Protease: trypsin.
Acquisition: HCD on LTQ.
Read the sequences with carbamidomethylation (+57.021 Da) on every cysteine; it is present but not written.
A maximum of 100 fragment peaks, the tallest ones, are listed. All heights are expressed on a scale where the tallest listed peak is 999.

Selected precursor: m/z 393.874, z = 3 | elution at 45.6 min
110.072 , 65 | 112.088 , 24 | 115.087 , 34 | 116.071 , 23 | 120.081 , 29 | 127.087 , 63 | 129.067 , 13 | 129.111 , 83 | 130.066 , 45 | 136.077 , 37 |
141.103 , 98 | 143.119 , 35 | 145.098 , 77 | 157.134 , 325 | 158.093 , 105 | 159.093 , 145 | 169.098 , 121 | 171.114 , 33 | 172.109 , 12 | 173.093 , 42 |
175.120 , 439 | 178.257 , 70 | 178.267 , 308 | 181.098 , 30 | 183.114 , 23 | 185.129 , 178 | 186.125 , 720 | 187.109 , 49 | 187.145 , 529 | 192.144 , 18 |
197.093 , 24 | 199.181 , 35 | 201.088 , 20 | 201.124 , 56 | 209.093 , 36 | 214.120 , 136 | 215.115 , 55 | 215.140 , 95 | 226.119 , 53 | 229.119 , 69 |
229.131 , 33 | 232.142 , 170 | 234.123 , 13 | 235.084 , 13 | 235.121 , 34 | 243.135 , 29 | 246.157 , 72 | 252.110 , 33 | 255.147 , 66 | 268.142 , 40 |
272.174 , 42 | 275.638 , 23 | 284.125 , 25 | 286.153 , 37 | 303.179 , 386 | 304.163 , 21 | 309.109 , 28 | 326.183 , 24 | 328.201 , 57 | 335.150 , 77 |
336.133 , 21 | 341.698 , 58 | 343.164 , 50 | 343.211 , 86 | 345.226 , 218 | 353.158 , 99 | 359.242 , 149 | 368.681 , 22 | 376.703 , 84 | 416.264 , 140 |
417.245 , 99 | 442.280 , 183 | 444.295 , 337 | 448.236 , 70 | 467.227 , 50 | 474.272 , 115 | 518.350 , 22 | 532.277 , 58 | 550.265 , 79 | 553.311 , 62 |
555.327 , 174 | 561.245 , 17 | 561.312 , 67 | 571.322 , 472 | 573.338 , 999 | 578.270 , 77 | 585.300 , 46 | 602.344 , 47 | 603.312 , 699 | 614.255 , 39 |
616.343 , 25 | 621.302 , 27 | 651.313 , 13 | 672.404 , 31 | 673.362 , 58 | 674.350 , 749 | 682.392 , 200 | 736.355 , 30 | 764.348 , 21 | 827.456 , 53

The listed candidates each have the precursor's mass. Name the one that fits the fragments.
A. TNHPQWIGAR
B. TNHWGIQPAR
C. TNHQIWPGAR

Answer A: TNHPQWIGAR.

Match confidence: secure, 99%
Identified fragments: 110.072 imm H, 112.088 imm R-NH3, 158.093 y(1)-NH3, 159.093 imm W, 175.120 y(1), 229.131 y(2)-NH3, 246.157 y(2), 286.153 y(3)-NH3, 303.179 y(3), 335.150 b(3)-H2O, 336.133 b(3)-NH3, 353.158 b(3), 416.264 y(4), 561.245 b(5)-NH3, 578.270 b(5), 602.344 y(5), 736.355 a(6), 764.348 b(6), 827.456 y(7)
Likely co-fragmented peptide: NVEVIGR [z=2] - 214.120 b(2), 232.142 y(2), 343.164 b(3), 345.226 y(3), 444.295 y(4), 573.338 y(5), 672.404 y(6)